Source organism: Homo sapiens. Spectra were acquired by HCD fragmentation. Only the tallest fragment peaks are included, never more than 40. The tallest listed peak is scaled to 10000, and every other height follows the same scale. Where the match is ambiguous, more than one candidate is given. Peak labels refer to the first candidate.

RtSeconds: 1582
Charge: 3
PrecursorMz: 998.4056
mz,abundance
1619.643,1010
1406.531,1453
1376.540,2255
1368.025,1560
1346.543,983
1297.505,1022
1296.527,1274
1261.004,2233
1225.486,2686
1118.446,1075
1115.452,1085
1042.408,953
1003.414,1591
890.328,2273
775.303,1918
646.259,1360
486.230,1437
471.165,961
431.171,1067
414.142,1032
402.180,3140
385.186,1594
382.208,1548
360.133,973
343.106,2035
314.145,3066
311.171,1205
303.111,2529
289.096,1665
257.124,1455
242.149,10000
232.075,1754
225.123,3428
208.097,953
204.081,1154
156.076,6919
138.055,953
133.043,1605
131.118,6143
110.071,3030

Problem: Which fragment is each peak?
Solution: 156.076 -> y(1) +H, 257.124 -> y(2) +T, 314.145 -> y(3) +G, 385.186 -> y(4) +A, 486.230 -> y(5) +T, 646.259 -> y(6) +C(cam), 775.303 -> y(7) +E, 890.328 -> y(8) +D, 1003.414 -> y(9) +I, 1118.446 -> y(10) +D, 1406.531 -> y(12) +C(cam)Q, 1619.643 -> y(14) +NV, 1115.452 -> y(19)++, 1225.486 -> y(21)++ +GY, 1261.004 -> y(22)++ +A, 1296.527 -> y(23)++ +A, 1376.540 -> y(24)++ +C(cam), 242.149 -> b(2) +IQ, 402.180 -> b(3) +C(cam), 1042.408 -> y(18)-NH3++, 1368.025 -> y(24)-NH3++, 225.123 -> b(2)-NH3, 204.081 -> int. C(cam)A-CO, 232.075 -> int. C(cam)A, 289.096 -> int. QC(cam), 303.111 -> int. C(cam)AA, 360.133 -> int. QC(cam)A, 431.171 -> int. QC(cam)AA, 110.071 -> imm H, 133.043 -> imm C(cam)

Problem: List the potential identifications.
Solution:
1. IQC(cam)AAGYEQSEHNVC(cam)QDIDEC(cam)TAGTH [high]

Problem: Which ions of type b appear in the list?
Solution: b2 and b3.